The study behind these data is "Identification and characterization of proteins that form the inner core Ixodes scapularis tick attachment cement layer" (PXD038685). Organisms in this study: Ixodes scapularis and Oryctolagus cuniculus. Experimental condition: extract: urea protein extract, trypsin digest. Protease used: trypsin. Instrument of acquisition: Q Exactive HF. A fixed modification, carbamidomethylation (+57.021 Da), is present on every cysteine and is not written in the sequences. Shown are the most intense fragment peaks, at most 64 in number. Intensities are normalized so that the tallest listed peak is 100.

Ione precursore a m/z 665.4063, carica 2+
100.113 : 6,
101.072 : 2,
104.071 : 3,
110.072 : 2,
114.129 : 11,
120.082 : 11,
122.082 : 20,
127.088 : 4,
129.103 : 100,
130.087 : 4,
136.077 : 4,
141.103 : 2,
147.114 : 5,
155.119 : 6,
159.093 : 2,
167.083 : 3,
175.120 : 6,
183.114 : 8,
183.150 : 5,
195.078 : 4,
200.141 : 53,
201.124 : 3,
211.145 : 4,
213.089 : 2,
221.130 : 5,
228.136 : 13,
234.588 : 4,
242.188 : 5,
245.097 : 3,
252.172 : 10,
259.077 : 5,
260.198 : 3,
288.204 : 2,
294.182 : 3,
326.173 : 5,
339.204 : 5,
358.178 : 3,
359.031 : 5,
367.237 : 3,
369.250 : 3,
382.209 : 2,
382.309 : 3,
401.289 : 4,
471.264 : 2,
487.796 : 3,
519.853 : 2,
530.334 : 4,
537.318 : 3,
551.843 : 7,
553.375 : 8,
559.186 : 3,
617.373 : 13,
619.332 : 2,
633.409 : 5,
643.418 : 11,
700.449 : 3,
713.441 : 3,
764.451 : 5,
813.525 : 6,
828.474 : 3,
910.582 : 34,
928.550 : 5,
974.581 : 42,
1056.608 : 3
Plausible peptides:
#1 NLKPLFPM[Oxidation]LLK [confident]
Modified residues: oxidation on M8 | Precursor mass error: +6.8 ppm | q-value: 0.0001 | Residues whose order the peaks leave open: N1-L2, P4-F6, P7-L9
Fragment annotation: imm. F 120.082, y1-H2O 129.103, y1-NH3 130.087, y1 147.114, a2 200.141, b2 228.136, y2-H2O 242.188, y2 260.198, b3-NH3 339.204, PM[Oxidation]LL internal 471.264, y8++ 487.796, y9++ 551.843, y5-CH4SO 553.375, y5 617.373, parent-CH4SO++ 633.409, y6-CH4SO 700.449, b6 713.441, y7-CH4SO 813.525, y8-CH4SO 910.582, y8 974.581